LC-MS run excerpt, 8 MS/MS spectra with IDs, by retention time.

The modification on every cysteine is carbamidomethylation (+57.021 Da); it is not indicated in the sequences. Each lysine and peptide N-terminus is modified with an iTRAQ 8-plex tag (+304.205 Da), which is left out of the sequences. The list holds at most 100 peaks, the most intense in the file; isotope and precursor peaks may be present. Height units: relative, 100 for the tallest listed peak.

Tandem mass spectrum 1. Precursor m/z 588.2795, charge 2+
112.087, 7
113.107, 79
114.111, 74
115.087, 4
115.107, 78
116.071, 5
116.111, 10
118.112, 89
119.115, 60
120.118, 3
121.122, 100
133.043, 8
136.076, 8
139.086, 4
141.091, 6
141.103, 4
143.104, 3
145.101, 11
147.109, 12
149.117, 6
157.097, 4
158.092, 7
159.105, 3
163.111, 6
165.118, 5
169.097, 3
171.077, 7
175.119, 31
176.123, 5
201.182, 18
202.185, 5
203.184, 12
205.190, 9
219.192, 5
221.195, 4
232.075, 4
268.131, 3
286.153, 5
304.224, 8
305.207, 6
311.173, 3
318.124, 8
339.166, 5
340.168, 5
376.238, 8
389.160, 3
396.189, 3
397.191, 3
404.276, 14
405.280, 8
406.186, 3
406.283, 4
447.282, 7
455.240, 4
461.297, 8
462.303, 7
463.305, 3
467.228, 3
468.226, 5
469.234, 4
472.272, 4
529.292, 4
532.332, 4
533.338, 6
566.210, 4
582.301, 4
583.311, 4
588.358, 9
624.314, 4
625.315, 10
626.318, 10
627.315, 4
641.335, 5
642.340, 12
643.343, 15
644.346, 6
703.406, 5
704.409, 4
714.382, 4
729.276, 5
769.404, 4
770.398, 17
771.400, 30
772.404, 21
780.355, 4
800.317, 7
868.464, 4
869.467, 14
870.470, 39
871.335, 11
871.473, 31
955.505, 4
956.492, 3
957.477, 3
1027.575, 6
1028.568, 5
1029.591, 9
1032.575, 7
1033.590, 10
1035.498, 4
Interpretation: AAYCACR
Confidence: very likely, 90%
Modifications: only the fixed ones
Elemental formula: C41[13C]7H78N15[15N]O14S2
Monoisotopic mass: 1174.5530 Da
Mass error: -7.3 ppm
Assignments:
imm. R-NH3 112.087
tag reporter 113.107
tag reporter 114.111
tag reporter 115.107
tag reporter 116.111
tag reporter 118.112
tag reporter 119.115
tag reporter 120.118
tag reporter 121.122
imm. C(cam) 133.043
imm. Y 136.076
y1-NH3 158.092
y1 175.119
y1 isotope 176.123
y2-NH3 318.124
y3-NH3 389.160
y3 406.186
b2 447.282
y4 566.210
y5 729.276
y6 800.317

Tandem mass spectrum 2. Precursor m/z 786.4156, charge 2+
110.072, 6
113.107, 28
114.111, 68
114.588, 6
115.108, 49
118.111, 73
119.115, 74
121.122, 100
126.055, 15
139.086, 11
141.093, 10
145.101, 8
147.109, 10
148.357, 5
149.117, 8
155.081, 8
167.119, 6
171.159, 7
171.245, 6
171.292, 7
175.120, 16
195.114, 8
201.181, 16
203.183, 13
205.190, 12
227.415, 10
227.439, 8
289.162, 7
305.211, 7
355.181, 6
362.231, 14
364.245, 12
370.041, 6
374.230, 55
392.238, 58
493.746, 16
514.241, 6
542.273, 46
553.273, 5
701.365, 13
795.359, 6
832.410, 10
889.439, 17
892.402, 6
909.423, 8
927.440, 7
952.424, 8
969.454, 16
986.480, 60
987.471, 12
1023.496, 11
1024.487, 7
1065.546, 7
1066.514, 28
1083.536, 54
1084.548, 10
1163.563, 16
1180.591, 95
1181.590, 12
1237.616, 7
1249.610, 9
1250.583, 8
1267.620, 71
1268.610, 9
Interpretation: SPPPGMGLNQNR
Confidence: near certain, 99%
Modifications: only the fixed ones
Elemental formula: C59[13C]7H110N21[15N]O20S
Monoisotopic mass: 1570.8193 Da
Mass error: -1.7 ppm
Assignments:
tag reporter 113.107
tag reporter 114.111
tag reporter 115.108
tag reporter 118.111
tag reporter 119.115
tag reporter 121.122
int PG 155.081
int PP-CO 167.119
y1 175.120
int PP 195.114
y2 289.162
intact tag 305.211
a1 364.245
y9^2 493.746
y4-NH3 514.241
y10^2 542.273
y6 701.365
y7 832.410
y8 889.439
y9-NH3 969.454
y9 986.480
y10-NH3 1066.514
y10 1083.536
y10 isotope 1084.548
y11-NH3 1163.563
y11 1180.591
y11 isotope 1181.590

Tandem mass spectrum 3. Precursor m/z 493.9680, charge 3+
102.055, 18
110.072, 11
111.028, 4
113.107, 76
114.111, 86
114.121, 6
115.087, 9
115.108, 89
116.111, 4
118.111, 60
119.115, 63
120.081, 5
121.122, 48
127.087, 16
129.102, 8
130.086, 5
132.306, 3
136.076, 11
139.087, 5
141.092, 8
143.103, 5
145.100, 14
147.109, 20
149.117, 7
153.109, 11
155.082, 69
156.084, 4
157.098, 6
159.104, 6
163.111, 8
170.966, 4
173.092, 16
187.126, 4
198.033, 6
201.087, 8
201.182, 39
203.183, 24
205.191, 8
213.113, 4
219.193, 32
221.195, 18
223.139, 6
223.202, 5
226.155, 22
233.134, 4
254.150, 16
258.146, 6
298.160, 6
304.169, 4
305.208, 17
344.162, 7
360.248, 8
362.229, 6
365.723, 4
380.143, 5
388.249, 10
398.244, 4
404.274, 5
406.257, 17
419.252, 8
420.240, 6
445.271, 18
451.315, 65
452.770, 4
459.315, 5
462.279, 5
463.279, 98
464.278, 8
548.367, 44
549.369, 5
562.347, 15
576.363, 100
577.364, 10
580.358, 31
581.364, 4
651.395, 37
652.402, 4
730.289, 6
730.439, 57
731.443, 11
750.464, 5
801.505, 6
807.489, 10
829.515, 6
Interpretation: TGLPGVAEK
Confidence: near certain, 99%
Modifications: only the fixed ones
Elemental formula: C52[13C]14H114N16[15N]2O19
Monoisotopic mass: 1478.8918 Da
Mass error: -6.5 ppm
Assignments:
imm. E 102.055
tag reporter 113.107
tag reporter 114.111
tag reporter 114.121
tag reporter 115.108
tag reporter 116.111
tag reporter 118.111
tag reporter 119.115
tag reporter 121.122
int PG-CO 127.087
int GV-CO 129.102
int PG 155.082
int PG isotope 156.084
int GV 157.098
int AE-CO 173.092
int AE 201.087
int PGV 254.150
b1 406.257
b2-H2O 445.271
y1 451.315
y6^2 452.770
b2 463.279
b2 isotope 464.278
a3 548.367
a3 isotope 549.369
y2-H2O 562.347
b3 576.363
b3 isotope 577.364
y2 580.358
y2 isotope 581.364
y3 651.395
y3 isotope 652.402
b5 730.439
b5 isotope 731.443
y4 750.464
a6 801.505
y5 807.489
b6 829.515

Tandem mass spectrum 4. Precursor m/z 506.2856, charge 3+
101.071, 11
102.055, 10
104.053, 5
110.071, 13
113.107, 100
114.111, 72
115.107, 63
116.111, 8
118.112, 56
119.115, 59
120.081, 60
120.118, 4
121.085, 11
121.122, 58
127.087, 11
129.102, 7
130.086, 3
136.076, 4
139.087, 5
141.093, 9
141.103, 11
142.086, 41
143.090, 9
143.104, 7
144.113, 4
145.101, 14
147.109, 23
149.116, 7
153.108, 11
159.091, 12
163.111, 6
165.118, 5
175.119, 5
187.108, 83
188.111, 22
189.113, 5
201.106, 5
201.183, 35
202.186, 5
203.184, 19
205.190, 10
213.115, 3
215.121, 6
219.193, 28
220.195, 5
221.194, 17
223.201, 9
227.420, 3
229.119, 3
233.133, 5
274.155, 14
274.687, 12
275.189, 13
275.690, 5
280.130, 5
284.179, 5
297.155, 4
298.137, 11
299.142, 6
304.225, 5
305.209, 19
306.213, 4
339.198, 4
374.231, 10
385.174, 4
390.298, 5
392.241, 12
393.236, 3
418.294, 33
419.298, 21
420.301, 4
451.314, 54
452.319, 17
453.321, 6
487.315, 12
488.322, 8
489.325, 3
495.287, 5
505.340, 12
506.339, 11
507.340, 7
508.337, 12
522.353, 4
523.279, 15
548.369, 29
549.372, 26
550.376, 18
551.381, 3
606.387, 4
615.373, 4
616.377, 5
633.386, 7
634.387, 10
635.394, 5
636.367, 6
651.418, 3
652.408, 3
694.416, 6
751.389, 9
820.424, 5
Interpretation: SMLDSEVK
Confidence: very likely, 90%
Modifications: only the fixed ones
Elemental formula: C51[13C]14H113N15[15N]2O21S
Monoisotopic mass: 1515.8428 Da
Mass error: -5.2 ppm
Assignments:
imm. E 102.055
imm. M 104.053
tag reporter 113.107
tag reporter 114.111
tag reporter 115.107
tag reporter 116.111
tag reporter 118.112
tag reporter 119.115
tag reporter 120.118
tag reporter 121.122
intact tag 305.209
intact tag isotope 306.213
b1 392.241
y1 451.314
y1 isotope 452.319
y1 2nd isotope 453.321
a2 495.287
b2 523.279
b3 636.367
b4 751.389

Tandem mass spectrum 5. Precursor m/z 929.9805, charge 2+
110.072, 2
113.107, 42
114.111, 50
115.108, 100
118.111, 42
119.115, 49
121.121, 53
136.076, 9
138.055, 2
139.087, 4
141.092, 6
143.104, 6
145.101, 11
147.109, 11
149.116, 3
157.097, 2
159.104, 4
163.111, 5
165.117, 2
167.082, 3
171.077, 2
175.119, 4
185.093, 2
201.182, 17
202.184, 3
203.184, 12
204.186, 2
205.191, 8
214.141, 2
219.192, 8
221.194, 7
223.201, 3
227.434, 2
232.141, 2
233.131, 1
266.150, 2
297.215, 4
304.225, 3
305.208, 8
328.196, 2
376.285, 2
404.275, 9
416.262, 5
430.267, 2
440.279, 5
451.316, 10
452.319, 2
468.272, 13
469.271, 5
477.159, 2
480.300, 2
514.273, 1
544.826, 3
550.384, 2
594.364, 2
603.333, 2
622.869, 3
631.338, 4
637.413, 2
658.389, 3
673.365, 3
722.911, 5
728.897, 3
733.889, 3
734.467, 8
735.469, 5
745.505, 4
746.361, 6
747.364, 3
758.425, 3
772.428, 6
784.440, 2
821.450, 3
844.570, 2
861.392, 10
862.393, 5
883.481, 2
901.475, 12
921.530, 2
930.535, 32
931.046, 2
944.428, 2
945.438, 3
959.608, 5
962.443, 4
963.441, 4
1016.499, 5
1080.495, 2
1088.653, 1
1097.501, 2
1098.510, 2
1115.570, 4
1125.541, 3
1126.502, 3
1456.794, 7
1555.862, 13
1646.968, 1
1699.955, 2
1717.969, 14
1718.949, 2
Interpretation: YYDDTYPSVK
Confidence: near certain, 99%
Modifications: only the fixed ones
Elemental formula: C72[13C]14H127N17[15N]2O26
Monoisotopic mass: 1857.9610 Da
Mass error: -7.8 ppm
Assignments:
tag reporter 113.107
tag reporter 114.111
tag reporter 115.108
tag reporter 118.111
tag reporter 119.115
tag reporter 121.121
imm. Y 136.076
a1 440.279
y1 451.316
y1 isotope 452.319
b1 468.272
b1 isotope 469.271
y2 550.384
a2 603.333
b2 631.338
y3 637.413
y4 734.467
y4 isotope 735.469
b3 746.361
b3 isotope 747.364
b4 861.392
b4 isotope 862.393
b5-H2O 944.428
b5 962.443
b5 isotope 963.441

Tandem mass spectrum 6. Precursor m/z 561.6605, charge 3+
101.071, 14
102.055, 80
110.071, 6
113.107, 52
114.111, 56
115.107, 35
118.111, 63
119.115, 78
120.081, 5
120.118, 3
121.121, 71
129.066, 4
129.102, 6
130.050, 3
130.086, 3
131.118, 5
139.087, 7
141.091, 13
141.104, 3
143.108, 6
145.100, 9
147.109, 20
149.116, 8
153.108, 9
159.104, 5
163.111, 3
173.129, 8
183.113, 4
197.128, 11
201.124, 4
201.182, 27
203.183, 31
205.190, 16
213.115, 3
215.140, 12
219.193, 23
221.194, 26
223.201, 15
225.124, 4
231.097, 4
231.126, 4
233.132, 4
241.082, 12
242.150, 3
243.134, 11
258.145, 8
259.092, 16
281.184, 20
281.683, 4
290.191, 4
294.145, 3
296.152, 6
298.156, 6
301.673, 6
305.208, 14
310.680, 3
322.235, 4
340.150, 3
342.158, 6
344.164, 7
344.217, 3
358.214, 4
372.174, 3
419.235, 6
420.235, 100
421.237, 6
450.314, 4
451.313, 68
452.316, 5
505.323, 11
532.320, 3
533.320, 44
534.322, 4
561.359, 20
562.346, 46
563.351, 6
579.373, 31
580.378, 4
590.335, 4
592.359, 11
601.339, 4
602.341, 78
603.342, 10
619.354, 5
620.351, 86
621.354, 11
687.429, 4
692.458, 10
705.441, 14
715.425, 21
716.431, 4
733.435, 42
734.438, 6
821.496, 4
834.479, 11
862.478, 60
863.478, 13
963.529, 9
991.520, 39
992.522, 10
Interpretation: DLSLEEIQK
Confidence: near certain, 99%
Modifications: only the fixed ones
Elemental formula: C60[13C]14H127N17[15N]2O24
Monoisotopic mass: 1681.9712 Da
Mass error: -6.8 ppm
Assignments:
imm. Q 101.071
imm. E 102.055
tag reporter 113.107
tag reporter 114.111
tag reporter 115.107
tag reporter 118.111
tag reporter 119.115
tag reporter 120.118
tag reporter 121.121
int LS-CO 173.129
int LS-H2O 183.113
int LS 201.124
int EE-CO 231.097
int EE-H2O 241.082
int IQ 242.150
int LE 243.134
int EE 259.092
y2^2 290.191
intact tag 305.208
int LEE 372.174
b1 420.235
b1 isotope 421.237
y1 451.313
y1 isotope 452.316
a2 505.323
y6^2 532.320
b2 533.320
b2 isotope 534.322
y2-H2O 561.359
y2 579.373
y2 isotope 580.378
a3 592.359
b3-H2O 602.341
b3-H2O isotope 603.342
b3 620.351
b3 isotope 621.354
y3 692.458
a4 705.441
b4-H2O 715.425
b4-H2O isotope 716.431
b4 733.435
b4 isotope 734.438
y4 821.496
a5 834.479
b5 862.478
b5 isotope 863.478
a6 963.529
b6 991.520
b6 isotope 992.522

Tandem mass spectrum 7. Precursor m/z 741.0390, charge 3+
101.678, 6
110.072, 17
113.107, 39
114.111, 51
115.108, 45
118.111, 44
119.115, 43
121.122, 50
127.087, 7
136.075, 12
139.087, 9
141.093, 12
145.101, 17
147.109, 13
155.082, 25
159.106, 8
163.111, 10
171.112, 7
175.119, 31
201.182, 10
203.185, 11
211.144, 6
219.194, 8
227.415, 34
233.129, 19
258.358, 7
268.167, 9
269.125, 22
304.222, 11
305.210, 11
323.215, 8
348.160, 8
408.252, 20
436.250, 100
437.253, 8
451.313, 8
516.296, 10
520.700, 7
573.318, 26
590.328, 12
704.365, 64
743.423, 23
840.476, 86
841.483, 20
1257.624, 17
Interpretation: MPGNPYSSNEPGIGPLMR
Confidence: near certain, 99%
Modifications: only the fixed ones
Elemental formula: C89[13C]7H153N26[15N]O29S2
Monoisotopic mass: 2220.0974 Da
Mass error: -1.0 ppm
Assignments:
tag reporter 113.107
tag reporter 114.111
tag reporter 115.108
tag reporter 118.111
tag reporter 119.115
tag reporter 121.122
int PG-CO 127.087
imm. Y 136.075
int PG 155.082
int GI 171.112
y1 175.119
int PL 211.144
int PGI 268.167
int PGN 269.125
intact tag 305.210
b1 436.250
b1 isotope 437.253
y4 516.296
y5 573.318
b3 590.328
b4 704.365
y7 743.423
y8 840.476
y8 isotope 841.483
y12 1257.624

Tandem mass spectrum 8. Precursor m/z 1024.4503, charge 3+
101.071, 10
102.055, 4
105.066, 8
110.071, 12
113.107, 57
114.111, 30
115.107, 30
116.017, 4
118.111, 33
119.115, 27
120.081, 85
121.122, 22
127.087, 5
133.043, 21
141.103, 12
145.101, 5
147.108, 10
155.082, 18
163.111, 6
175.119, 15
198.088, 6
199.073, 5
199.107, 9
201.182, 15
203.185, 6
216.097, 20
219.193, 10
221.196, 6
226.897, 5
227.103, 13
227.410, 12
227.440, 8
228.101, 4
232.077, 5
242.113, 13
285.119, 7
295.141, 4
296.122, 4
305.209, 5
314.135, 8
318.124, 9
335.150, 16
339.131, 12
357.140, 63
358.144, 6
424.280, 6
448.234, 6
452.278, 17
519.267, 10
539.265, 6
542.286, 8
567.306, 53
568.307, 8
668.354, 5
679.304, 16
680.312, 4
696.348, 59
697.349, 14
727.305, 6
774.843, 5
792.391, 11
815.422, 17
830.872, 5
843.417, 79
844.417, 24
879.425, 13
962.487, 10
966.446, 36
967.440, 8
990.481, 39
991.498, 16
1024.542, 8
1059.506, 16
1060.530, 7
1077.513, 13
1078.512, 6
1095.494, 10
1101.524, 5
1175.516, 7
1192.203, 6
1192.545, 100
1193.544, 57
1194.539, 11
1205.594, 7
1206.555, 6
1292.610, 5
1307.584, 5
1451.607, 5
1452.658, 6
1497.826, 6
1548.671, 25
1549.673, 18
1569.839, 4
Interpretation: FDEFFSQSCAPGSDPESSLCALCR
Confidence: near certain, 99%
Modifications: only the fixed ones
Elemental formula: C123[13C]7H195N34[15N]O45S3
Monoisotopic mass: 3070.3414 Da
Mass error: -4.0 ppm
Assignments:
imm. Q 101.071
imm. E 102.055
tag reporter 113.107
tag reporter 114.111
tag reporter 115.107
tag reporter 118.111
tag reporter 119.115
tag reporter 121.122
int PG-CO 127.087
imm. C(cam) 133.043
int PG 155.082
y1 175.119
int SQ-H2O 198.088
int PE-CO 199.107
int SQ 216.097
int PE 227.103
int CA 232.077
int PGS 242.113
int PES-H2O 296.122
int PES 314.135
y2-NH3 318.124
y2 335.150
int PGSD 357.140
int PGSD isotope 358.144
a1 424.280
y3 448.234
b1 452.278
y4 519.267
b2 567.306
b2 isotope 568.307
a3 668.354
y5 679.304
y5 isotope 680.312
b3 696.348
b3 isotope 697.349
y14^2 774.843
y6 792.391
a4 815.422
b4 843.417
b4 isotope 844.417
y7 879.425
a5 962.487
y8 966.446
b5 990.481
b6-H2O 1059.506
b6 1077.513
b6 isotope 1078.512
y9 1095.494
y10-NH3 1175.516
y10 1192.545
y10 isotope 1193.544
y10 2nd isotope 1194.539
b7 1205.594
b8 1292.610
y11 1307.584
y13 1451.607
b9 1452.658
y14 1548.671
y14 isotope 1549.673

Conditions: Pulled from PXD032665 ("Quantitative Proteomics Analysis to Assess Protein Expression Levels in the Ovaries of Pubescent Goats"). The analysed material came from Capra hircus. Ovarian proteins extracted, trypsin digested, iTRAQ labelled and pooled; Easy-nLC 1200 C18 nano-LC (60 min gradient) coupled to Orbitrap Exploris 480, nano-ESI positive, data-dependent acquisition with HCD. Sample details: strain: Anhui white goat; material: ovary; itraq mix: prepubertal and pubertal ovaries. Proteolytic enzyme: trypsin.